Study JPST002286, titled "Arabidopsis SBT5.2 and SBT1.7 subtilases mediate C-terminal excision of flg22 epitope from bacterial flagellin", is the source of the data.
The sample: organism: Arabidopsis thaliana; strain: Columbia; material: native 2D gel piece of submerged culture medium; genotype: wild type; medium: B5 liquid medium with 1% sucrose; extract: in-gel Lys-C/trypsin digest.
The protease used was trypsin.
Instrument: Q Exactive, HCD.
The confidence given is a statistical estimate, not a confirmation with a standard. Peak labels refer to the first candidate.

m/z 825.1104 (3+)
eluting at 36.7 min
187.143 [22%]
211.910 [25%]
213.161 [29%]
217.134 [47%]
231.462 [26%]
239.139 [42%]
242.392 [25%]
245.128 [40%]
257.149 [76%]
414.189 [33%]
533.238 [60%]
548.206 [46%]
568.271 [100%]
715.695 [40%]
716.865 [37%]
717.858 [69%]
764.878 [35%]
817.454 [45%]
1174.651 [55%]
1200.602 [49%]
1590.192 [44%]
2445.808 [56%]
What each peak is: y7 at 817.454 | y10 at 1174.651 | b11 at 1200.602
Best match: SLIYSGDHDLVVPFLATQAWIK
Reliability: 60%
Runners-up: nothing close
Precursor neutral mass: 2472.309 Da